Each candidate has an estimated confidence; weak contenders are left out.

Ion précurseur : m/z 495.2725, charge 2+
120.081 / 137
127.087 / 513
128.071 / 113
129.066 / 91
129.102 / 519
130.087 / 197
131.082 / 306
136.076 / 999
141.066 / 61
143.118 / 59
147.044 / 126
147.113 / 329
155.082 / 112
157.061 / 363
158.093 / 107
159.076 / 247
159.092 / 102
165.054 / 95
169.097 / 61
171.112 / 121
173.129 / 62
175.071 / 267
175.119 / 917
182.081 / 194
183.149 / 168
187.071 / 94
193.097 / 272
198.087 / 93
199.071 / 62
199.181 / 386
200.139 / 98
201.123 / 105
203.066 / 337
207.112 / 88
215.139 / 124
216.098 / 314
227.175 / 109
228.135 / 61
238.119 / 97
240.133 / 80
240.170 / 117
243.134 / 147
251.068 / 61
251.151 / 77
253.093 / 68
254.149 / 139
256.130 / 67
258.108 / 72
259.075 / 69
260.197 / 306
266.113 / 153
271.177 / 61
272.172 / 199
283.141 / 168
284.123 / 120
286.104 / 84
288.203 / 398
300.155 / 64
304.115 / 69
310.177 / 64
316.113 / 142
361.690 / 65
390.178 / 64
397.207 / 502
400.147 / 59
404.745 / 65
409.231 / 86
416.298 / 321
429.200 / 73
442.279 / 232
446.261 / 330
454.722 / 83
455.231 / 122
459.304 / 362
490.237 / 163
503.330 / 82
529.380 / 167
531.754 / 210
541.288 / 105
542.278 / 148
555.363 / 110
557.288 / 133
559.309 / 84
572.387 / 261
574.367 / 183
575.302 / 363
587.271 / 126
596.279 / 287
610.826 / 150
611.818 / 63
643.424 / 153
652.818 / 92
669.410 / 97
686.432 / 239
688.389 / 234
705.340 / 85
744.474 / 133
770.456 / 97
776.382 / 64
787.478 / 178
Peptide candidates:
1) SDTNIK[+43.0058]LR	90%
Mods: carbamylation on K6 | Molecular formula: C40H72N14O15 | Precursor mass error: +0.3 ppm | Backbone bonds with an ion: 6 of 7 | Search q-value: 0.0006 | Protein: PCI domain-containing protein (PTSG_10905, F2URC3) | Location: 273-280 | Order not fixed by the main ion series: S1-D2
Identified fragments:
158.093,y(1)-NH3
175.071,a(2)
175.119,y(1)
203.066,b(2)
271.177,y(2)-NH3
286.104,b(3)-H2O
288.203,y(2)
304.115,b(3)
400.147,b(4)-H2O
442.279,y(3)-NH3
459.304,y(3)
555.363,y(4)-NH3
572.387,y(4)
669.410,y(5)-NH3
686.432,y(5)
770.456,y(6)-NH3
787.478,y(6)

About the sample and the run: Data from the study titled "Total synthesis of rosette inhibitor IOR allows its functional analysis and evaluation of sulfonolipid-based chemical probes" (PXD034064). Protease used: trypsin.